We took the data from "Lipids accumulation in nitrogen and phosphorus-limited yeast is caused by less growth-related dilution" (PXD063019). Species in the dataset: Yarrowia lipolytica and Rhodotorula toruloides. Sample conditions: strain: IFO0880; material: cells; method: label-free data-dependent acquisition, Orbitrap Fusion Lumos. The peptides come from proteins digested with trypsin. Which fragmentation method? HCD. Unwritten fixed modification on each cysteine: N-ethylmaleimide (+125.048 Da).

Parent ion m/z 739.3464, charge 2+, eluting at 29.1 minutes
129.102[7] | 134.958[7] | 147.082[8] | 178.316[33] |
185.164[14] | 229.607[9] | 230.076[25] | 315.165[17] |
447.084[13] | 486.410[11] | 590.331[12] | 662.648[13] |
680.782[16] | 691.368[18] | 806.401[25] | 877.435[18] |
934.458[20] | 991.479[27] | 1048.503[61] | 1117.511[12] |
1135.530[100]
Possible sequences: {"GGDISGGGADTGSGLTR": "secure"}
Mods: none
Elemental formula: C57H96N20O26
Calculated monoisotopic mass: 1476.6805 Da
Precursor error: -1.5 ppm
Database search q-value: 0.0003
Precursor neutral mass: 1476.678 Da
Order not shown by the fragments: G1-D3, G12-R17
Interpreted peaks: 590.331 y6; 691.368 y7 +T; 806.401 y8 +D; 877.435 y9 +A; 934.458 y10 +G; 991.479 y11 +G; 1048.503 y12 +G; 1135.530 y13 +S; 230.076 b3 +GGD; 1117.511 y13-H2O; 315.165 int. ISGG